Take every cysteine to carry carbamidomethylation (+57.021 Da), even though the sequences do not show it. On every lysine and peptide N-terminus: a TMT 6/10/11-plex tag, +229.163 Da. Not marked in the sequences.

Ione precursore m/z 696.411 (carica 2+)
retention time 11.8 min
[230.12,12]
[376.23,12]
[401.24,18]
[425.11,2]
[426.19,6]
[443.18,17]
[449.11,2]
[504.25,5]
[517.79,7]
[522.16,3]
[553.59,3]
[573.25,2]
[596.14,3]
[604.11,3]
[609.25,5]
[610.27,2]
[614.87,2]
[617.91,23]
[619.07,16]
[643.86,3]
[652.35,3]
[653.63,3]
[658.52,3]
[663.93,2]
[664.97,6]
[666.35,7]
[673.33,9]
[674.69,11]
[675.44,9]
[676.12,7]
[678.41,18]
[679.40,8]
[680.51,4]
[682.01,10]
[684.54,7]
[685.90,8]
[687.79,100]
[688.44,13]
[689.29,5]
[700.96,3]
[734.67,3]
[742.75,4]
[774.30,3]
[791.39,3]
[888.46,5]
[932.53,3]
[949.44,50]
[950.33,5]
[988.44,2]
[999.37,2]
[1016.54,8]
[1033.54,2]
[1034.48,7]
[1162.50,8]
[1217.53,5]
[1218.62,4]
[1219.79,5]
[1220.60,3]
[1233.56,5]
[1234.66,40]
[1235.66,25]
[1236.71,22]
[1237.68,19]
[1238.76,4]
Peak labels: 376.23 [y1], 425.11 [b2-18], 426.19 [b2-17], 443.18 [b2], 504.25 [y2], 675.44 [a4], 687.79 [p-18^2+], 774.30 [b5], 888.46 [b6], 932.53 [y6-17], 949.44 [y6], 950.33 [y6 isotope], 988.44 [a7], 999.37 [b7-17], 1016.54 [b7]
Call: GRPYANQK
Confidence: secure
Elemental formula: C56[13C]8H104N16[15N]2O16; Theoretical neutral mass: 1390.8087 Da; Explained intensity: 37%; Bond coverage: 4 of 7; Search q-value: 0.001; From protein: Brefeldin A-inhibited guanine nucleotide-exchange protein 2 (ARFGEF2, Q9Y6D5); Neutral mass: 1390.807 Da

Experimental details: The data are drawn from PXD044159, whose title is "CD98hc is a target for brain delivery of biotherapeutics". Organism(s): Homo sapiens. Proteolysis was carried out with trypsin. Note that the data were acquired on Orbitrap Fusion with CID fragmentation. Low-resolution MS/MS; allow 0.5 m/z on fragment masses.